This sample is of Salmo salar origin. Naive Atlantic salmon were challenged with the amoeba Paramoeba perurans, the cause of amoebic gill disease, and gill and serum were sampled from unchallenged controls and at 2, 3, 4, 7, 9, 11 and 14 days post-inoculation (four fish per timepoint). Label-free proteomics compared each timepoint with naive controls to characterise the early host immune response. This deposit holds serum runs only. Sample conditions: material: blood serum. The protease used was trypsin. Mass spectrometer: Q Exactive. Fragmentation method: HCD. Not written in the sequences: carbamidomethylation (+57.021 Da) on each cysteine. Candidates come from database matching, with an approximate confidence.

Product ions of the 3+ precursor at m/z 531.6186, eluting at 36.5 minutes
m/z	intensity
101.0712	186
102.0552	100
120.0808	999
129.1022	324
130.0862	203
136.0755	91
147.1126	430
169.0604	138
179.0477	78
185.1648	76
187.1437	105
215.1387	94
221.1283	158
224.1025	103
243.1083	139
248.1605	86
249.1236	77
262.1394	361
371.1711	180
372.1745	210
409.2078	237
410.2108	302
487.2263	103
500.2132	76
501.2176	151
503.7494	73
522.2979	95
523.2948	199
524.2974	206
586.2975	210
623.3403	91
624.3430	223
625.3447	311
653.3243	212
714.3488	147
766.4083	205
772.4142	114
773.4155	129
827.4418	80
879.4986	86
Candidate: KWDGVQILNQYTK
Estimated confidence: 0.99
Lower-ranked matches: none
Molecular formula: C73H113N19O21 | Precursor mass error: -1.2 ppm | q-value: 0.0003
Fragment annotation: immonium Q (101.07), y(1)-H2O (129.10), y(1)-NH3 (130.09), immonium Y (136.08), y(1) (147.11), y(2) (248.16), b(4) (487.23), b(5) (586.30), y(5) (653.32), b(6) (714.35), y(6) (766.41), b(7) (827.44), y(7) (879.50)